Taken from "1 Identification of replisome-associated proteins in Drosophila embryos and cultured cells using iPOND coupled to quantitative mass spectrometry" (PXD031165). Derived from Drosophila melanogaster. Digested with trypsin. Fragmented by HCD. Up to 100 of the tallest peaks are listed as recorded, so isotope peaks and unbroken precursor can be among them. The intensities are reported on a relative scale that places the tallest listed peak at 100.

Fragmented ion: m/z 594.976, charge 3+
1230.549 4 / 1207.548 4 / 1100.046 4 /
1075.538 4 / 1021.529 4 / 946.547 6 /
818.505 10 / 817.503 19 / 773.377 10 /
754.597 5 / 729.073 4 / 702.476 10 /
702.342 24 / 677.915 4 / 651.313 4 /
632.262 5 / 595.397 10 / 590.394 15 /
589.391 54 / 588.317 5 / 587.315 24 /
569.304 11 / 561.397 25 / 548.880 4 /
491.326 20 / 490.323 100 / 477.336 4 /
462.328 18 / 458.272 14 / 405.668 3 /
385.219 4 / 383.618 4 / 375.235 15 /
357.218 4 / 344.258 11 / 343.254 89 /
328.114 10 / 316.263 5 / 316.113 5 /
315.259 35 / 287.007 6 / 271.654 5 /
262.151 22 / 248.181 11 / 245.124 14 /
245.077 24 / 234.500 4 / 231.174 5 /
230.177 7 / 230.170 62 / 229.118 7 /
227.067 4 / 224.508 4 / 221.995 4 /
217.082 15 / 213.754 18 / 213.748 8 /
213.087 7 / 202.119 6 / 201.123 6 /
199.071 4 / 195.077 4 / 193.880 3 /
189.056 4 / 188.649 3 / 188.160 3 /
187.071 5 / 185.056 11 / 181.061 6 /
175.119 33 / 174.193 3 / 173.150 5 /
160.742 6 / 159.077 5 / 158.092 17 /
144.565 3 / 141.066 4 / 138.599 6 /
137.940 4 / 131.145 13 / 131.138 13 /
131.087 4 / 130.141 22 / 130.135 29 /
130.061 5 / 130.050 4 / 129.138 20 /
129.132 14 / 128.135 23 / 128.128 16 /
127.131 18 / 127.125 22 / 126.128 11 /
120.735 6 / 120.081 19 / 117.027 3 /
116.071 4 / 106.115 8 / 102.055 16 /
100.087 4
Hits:
1) [+229.1629]-LFVLDEADEM[+15.9949]LSR, 99%
Mods: a TMT 6/10/11-plex tag on the N-terminus and oxidation on M10
Cleavages seen: 10 of 12
Measured neutral mass: 1781.906 Da
Assignments: 102.055 (imm. E); 120.081 (imm. F); 126.128 (reporter); 127.125 (reporter); 127.131 (reporter); 128.128 (reporter); 128.135 (reporter); 129.132 (reporter); 129.138 (reporter); 130.135 (reporter); 130.141 (reporter); 131.138 (reporter); 131.145 (reporter); 158.092 (y(1)-NH3); 159.077 (AD-CO internal); 175.119 (y(1)); 187.071 (AD internal); 201.123 (LS internal); 217.082 (DE-CO internal); 227.067 (DE-H2O internal); 229.118 (LD internal); 230.170 (intact tag); 231.174 (intact tag+i); 245.077 (DE internal); 245.124 (y(2)-NH3); 262.151 (y(2)); 315.259 (a(1)); 316.113 (DEA internal); 316.263 (a(1)+i); 343.254 (b(1)); 344.258 (b(1)+i); 375.235 (y(3)); 458.272 (y(4)-CH4SO); 462.328 (a(2)); 490.323 (b(2)); 491.326 (b(2)+i); 561.397 (a(3)); 587.315 (y(5)-CH4SO); 588.317 (y(5)-CH4SO+i); 589.391 (b(3)); 590.394 (b(3)+i); 651.313 (y(5)); 702.342 (y(6)-CH4SO); 702.476 (b(4)); 773.377 (y(7)-CH4SO); 817.503 (b(5)); 818.505 (b(5)+i); 946.547 (b(6))